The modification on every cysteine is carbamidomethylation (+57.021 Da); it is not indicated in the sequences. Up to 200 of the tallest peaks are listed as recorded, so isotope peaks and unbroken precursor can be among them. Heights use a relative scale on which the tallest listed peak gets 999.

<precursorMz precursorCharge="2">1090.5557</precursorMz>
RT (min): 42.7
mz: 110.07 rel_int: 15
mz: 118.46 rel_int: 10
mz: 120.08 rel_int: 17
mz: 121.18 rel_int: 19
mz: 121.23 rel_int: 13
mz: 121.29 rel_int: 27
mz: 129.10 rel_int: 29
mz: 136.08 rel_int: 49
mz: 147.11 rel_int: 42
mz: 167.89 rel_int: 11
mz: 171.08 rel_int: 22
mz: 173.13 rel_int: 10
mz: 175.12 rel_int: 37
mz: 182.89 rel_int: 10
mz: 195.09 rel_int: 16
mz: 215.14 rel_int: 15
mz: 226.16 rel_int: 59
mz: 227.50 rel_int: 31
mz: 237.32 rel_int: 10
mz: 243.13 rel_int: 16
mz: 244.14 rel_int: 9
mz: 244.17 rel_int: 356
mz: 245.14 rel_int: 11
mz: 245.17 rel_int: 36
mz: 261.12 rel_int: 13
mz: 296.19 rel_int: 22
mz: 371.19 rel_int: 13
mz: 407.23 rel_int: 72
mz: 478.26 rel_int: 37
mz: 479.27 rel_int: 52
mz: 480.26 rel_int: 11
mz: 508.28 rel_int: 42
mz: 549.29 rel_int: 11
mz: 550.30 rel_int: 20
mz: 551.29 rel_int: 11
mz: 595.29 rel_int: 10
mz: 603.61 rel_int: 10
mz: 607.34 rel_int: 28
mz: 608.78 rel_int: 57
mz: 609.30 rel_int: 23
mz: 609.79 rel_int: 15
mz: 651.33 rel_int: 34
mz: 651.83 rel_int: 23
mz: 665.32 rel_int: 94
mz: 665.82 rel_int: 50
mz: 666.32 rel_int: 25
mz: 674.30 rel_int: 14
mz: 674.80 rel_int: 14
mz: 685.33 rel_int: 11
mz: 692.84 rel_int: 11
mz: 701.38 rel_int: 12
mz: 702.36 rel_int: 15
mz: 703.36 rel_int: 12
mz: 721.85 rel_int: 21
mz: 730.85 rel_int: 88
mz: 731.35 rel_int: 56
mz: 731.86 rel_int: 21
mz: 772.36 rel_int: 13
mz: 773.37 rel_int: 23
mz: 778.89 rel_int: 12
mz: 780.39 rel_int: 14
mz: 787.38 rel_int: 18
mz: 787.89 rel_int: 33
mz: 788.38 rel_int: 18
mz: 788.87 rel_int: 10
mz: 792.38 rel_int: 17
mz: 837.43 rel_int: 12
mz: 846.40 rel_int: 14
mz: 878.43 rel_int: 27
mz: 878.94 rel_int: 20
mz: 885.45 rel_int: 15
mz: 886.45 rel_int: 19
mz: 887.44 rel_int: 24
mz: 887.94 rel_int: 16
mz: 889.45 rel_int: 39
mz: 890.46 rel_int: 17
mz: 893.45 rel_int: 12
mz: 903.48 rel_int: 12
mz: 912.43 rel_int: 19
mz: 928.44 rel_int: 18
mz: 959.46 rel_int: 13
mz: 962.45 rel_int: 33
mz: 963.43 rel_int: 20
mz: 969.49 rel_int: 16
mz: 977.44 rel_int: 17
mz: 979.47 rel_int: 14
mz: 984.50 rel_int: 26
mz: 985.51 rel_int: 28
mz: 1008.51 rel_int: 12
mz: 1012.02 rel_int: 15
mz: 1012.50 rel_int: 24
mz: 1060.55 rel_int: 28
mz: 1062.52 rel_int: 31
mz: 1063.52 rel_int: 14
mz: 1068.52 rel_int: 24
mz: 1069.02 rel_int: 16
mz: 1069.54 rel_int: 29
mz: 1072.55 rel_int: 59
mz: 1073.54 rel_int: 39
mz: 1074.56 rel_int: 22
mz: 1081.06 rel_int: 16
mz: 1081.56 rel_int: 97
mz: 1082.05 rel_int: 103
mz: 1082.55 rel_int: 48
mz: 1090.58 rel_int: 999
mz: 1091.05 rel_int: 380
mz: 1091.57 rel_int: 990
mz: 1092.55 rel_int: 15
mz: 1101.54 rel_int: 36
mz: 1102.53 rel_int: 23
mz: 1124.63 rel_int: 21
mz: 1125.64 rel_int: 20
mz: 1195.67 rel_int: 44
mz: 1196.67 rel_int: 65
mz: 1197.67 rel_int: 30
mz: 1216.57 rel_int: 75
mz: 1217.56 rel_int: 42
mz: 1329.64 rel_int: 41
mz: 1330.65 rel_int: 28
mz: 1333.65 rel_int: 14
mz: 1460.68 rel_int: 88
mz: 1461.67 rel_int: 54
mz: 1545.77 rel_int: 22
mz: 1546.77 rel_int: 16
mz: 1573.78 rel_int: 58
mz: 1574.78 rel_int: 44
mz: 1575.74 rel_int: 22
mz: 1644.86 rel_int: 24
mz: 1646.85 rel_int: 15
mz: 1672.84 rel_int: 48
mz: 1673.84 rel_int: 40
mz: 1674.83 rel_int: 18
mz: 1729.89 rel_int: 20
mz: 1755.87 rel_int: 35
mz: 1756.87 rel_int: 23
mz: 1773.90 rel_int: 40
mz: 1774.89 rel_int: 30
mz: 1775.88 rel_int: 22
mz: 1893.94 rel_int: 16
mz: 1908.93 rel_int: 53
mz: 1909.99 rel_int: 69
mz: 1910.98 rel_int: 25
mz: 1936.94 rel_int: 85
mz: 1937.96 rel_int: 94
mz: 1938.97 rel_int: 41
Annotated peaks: 147.11 (y1 +K) | 244.17 (y2 +P) | 407.23 (y3 +Y) | 508.28 (y4 +T) | 607.34 (y5 +V) | 969.49 (y16^2) | 243.13 (b2 +IE) | 371.19 (b3 +Q) | 889.45 (b7) | 1101.54 (b9 +PD) | 1216.57 (b10 +D) | 608.78 (b10^2) | 1329.64 (b11 +I) | 665.32 (b11^2) | 1460.68 (b12 +M) | 730.85 (b12^2) | 1573.78 (b13 +I) | 787.38 (b13^2) | 1672.84 (b14 +V) | 1773.90 (b15 +T) | 887.44 (b15^2) | 1936.94 (b16 +Y) | 129.10 (y1-H2O) | 226.16 (y2-H2O) | 1644.86 (y14-H2O) | 721.85 (b12-H2O^2) | 778.89 (b13-NH3^2) | 1755.87 (b15-H2O) | 878.43 (b15-H2O^2) | 878.94 (b15-NH3^2) | 1008.51 (b17-H2O^2) | 215.14 (a2) | 1073.54 (a9) | 1545.77 (a13) | 1081.56 (parent-H2O^2) | 261.12 (int(YP)) | 120.08 (immonium F) | 136.08 (immonium Y) | 245.17 (y2+i) | 665.82 (b11^2+i) | 666.32 (b11^2+2i) | 731.35 (b12^2+i) | 731.86 (b12^2+2i) | 887.94 (b15^2+i) | 890.46 (b7+i) | 1082.05 (parent-H2O^2+i) | 1082.55 (parent-H2O^2+2i) | 1102.53 (b9+i) | 1217.56 (b10+i) | 1330.65 (b11+i) | 1546.77 (a13+i) | 1574.78 (b13+i) | 1673.84 (b14+i) | 1756.87 (b15-H2O+i) | 1774.89 (b15+i) | 1775.88 (b15+2i)
Match: IEQFQSRPDDIMIVTYPK
ID confidence: 99%
Runners-up: -
PTMs: none
Mass error: -0.7 ppm
Organism: Bos taurus
Observed mass: 2179.097 Da

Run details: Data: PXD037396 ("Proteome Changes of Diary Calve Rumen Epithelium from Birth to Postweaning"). Organism(s): Bos taurus. Experimental condition: strain: Holstein; material: rumen epithelium. Protease for the digest: trypsin. Acquired on Q Exactive HF with HCD.